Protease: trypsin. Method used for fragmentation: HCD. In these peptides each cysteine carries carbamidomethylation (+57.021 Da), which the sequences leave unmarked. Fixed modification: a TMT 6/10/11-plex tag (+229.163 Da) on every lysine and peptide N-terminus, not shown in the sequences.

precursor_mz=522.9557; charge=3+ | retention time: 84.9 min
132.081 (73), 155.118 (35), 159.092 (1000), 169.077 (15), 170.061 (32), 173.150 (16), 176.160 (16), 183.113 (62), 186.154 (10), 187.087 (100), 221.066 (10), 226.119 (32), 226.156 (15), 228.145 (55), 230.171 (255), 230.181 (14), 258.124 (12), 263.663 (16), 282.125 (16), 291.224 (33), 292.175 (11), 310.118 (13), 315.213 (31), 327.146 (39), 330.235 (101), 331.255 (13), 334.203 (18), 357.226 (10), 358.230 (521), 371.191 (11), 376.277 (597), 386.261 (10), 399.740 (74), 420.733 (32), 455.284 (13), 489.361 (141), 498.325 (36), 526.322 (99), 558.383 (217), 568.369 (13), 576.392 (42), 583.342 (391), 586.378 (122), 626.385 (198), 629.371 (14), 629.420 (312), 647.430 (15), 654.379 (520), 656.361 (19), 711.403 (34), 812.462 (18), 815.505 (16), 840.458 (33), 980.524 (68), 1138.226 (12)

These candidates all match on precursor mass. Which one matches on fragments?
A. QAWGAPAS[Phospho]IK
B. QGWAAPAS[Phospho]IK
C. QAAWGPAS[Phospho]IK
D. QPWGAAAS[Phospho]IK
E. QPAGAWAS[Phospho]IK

Final answer: E, QPAGAWAS[Phospho]IK.

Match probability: 99%
Peak labels: 159.092 W immonium | 376.277 y1 | 358.230 b1 | 654.379 b5 | 583.342 b4 | 629.420 y4-H3PO4 | 230.171 tag ion | 558.383 y3-H3PO4 | 626.385 a5 | 489.361 y2 | 330.235 a1 | 526.322 b3 | 980.524 b8-H3PO4 | 498.325 a3 | 840.458 b6 | 226.119 int(PAG) | 315.213 y4-H3PO4++ | 656.361 y3 | 812.462 a6 | 815.505 y5-H3PO4 | 455.284 b2 | 258.124 int(AW)